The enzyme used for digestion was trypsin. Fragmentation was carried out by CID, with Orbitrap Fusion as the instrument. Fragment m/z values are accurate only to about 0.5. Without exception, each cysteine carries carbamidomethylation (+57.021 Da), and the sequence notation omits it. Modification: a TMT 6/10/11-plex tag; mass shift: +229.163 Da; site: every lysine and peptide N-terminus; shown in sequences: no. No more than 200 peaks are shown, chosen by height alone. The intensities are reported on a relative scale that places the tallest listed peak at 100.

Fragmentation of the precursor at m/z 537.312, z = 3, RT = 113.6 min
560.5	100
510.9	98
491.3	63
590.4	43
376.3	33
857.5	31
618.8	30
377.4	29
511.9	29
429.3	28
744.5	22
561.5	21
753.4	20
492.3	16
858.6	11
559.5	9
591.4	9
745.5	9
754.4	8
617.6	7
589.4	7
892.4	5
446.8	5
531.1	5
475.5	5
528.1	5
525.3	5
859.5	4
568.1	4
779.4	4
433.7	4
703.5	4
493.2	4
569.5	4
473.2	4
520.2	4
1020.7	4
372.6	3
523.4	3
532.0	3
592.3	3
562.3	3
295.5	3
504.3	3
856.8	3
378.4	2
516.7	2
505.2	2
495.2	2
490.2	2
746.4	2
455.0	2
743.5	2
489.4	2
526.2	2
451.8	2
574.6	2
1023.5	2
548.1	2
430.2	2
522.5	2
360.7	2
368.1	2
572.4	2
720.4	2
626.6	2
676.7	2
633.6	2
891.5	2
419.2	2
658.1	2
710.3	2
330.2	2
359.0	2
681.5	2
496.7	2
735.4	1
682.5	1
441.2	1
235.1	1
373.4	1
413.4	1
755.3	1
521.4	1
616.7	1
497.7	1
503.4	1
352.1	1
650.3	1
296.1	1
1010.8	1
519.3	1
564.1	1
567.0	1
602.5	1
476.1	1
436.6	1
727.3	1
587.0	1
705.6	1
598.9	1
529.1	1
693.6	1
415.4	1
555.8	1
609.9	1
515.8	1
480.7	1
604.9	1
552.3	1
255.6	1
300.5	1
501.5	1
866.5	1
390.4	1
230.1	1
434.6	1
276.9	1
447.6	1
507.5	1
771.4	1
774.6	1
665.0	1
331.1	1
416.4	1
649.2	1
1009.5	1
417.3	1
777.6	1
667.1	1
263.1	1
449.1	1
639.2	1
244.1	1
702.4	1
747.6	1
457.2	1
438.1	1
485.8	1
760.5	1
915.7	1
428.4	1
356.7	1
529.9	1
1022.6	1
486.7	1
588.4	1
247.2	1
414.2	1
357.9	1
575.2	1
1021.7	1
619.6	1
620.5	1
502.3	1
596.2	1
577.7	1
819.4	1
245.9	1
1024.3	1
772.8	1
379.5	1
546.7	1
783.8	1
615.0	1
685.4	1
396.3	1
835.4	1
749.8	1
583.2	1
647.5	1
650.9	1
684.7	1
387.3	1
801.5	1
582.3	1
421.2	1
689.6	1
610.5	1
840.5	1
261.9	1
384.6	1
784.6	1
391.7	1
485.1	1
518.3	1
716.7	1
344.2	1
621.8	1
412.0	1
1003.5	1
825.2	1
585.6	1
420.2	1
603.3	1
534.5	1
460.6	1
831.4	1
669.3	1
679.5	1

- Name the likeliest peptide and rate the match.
  LSDAQIYVDK
Certainty: secure

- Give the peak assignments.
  {"560.5": "b8²⁺", "510.9": "b7²⁺", "491.3": "y2", "590.4": "y3", "376.3": "y1", "857.5": "b6", "429.3": "b6²⁺", "744.5": "b5", "753.4": "y4", "492.3": "y2+i", "858.6": "b6+i", "591.4": "y3+i", "745.5": "b5+i", "754.4": "y4+i", "433.7": "y5²⁺", "1020.7": "b7", "1021.7": "b7+i"}

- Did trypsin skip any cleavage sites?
  No.